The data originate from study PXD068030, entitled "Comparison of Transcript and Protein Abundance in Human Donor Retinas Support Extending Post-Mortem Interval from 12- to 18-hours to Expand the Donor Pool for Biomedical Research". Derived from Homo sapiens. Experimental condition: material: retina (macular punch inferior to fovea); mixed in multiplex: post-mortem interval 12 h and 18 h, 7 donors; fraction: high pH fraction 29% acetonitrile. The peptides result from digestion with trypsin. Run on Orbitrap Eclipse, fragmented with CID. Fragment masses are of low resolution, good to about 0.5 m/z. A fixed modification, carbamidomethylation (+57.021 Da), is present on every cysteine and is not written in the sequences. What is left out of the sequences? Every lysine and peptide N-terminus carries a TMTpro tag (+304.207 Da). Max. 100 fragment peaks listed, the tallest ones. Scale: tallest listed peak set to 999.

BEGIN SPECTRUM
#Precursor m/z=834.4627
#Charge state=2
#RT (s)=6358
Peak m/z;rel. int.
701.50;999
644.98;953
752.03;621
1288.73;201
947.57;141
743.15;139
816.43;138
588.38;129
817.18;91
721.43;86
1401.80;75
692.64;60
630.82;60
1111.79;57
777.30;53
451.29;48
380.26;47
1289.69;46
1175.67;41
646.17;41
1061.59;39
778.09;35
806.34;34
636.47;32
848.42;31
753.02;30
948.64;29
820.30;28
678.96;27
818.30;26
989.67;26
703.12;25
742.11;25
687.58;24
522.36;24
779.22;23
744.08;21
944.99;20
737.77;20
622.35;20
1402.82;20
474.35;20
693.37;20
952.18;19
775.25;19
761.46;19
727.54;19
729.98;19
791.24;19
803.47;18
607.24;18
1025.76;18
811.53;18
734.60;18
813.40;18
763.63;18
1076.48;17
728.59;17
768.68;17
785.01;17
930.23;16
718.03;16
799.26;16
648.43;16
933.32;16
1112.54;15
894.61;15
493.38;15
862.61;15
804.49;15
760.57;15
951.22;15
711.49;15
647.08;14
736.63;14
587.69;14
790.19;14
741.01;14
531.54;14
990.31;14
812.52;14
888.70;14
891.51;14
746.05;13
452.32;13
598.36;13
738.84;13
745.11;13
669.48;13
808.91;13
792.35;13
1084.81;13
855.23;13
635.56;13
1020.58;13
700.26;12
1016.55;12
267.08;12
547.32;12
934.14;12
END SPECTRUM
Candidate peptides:
1. TLEEAVNNIITF | 0.90
Monoisotopic mass: 1666.9102 Da
Error: +0.4 ppm
Share of listed intensity explained: 14%
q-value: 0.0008
Protein match: Coatomer subunit gamma-2 (COPG2, Q9UBF2)
Position in protein: 793-804
Neutral mass: 1666.911 Da
Peptide ends: one end was not made by the enzyme
Order taken from the database: T1-A5, T11-F12
What each peak is:
ion	m/z
y3+	380.26
y6+	721.43
b5+	848.42
b6+	947.57
b7+	1061.59
b8+	1175.67
b9+	1288.73
b10+	1401.80
b6+ isotope	948.64
b9+ isotope	1289.69
b10+ isotope	1402.82